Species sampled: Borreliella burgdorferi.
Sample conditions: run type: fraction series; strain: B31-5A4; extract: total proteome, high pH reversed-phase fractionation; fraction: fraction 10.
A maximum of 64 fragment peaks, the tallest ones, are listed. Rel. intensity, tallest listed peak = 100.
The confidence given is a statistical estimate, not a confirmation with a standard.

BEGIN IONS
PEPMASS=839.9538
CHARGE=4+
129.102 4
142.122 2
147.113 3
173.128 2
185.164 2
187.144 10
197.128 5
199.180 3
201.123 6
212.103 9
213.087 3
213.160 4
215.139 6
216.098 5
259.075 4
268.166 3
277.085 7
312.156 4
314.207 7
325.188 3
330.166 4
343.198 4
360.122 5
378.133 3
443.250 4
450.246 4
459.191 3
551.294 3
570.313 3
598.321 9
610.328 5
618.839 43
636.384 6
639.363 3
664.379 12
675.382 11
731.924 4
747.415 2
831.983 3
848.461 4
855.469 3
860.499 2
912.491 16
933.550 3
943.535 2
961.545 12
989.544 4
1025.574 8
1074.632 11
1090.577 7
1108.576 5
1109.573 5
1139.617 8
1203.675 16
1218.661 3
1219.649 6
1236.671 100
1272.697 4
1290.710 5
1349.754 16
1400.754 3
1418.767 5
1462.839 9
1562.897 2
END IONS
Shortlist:
1. ITAGIAHPSILESQM[Oxidation]ETVIIPNLGTRPPQEK (confidence 0.99)
Modifications: oxidation on M15
Molecular formula: C147H246N40O47S
Precursor error: +1.5 ppm
Bonds covered: 19 of 30
Residues whose order the peaks leave open: I1-T2, A3-G4, I5-H7, P8-S9, M15-E16, T17-V18, T25-R26, P27-E30
Matched peaks: 129.102: y1-H2O, 147.113: y1, 173.128: SI-CO internal, 185.164: VI-CO internal, 187.144: a2, 197.128: b2-H2O, 201.123: SI internal, 212.103: PN internal, 213.160: VI internal, 215.139: b2, 216.098: SQ internal, 259.075: M[Oxidation]E-H2O internal, 268.166: b3-H2O, 277.085: M[Oxidation]E internal, 312.156: LES-H2O internal, 314.207: SIL internal, 325.188: b4-H2O, 330.166: LES internal, 343.198: b4, 360.122: M[Oxidation]ET-H2O internal, 378.133: M[Oxidation]ET internal, 443.250: SILE internal, 570.313: y10++, 598.321: y5, 610.328: y11-NH3++, 618.839: y11++, 636.384: a7, 639.363: PNLGTR internal, 664.379: b7, 675.382: y12++, 731.924: y13++, 831.983: y15++, 848.461: b9, 855.469: y7, 912.491: y8, 933.550: a10, 943.535: b10-H2O, 961.545: b10, 1025.574: y9, 1074.632: b11, 1139.617: y10, 1203.675: b12, 1218.661: y11-H2O, 1219.649: y11-NH3, 1236.671: y11, 1272.697: b13-H2O, 1290.710: b13, 1349.754: y12, 1400.754: b14-H2O, 1418.767: b14, 1462.839: y13